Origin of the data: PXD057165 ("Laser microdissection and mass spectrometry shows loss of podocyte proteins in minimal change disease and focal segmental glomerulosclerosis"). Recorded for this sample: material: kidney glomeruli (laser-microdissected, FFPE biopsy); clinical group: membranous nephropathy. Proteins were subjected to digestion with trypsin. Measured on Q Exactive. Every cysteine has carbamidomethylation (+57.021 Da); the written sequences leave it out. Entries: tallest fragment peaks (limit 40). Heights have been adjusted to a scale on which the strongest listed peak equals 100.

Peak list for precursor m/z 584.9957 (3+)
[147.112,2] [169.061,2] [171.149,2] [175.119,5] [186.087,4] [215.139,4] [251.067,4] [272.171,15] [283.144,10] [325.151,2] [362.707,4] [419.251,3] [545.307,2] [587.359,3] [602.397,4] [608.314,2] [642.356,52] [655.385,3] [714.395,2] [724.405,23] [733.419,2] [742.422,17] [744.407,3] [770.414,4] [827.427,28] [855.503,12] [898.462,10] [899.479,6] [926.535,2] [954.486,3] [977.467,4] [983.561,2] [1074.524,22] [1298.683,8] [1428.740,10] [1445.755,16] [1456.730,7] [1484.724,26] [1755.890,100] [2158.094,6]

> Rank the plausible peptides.
VRAATVGSLAGQPLQER
Confidence: confident
Other contenders: none

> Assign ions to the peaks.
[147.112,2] [?] [169.061,2] [?] [171.149,2] [?] [175.119,5] [y1] [186.087,4] [?] [215.139,4] [?] [251.067,4] [?] [272.171,15] [?] [283.144,10] [?] [325.151,2] [?] [362.707,4] [b8-H2O 2+] [419.251,3] [b9-H2O 2+] [545.307,2] [y4] [587.359,3] [?] [602.397,4] [?] [608.314,2] [?] [642.356,52] [y5] [655.385,3] [b7] [714.395,2] [?] [724.405,23] [b8-H2O] [733.419,2] [?] [742.422,17] [b8] [744.407,3] [?] [770.414,4] [y6] [827.427,28] [y7] [855.503,12] [b9] [898.462,10] [y8] [899.479,6] [?] [926.535,2] [b10] [954.486,3] [?] [977.467,4] [?] [983.561,2] [b11] [1074.524,22] [?] [1298.683,8] [?] [1428.740,10] [?] [1445.755,16] [?] [1456.730,7] [?] [1484.724,26] [?] [1755.890,100] [?] [2158.094,6] [?]

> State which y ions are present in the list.
y1, y4, y5, y6, y7 and y8.

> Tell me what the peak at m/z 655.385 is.
Peak at m/z 655.385, assigned b7: the first 7 residues (VRAATVG), charge 1+.

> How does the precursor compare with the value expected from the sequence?
Since the calculated m/z is 584.9954, the error works out to +0.6 ppm.

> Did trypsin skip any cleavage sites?
1, C-terminal to R2.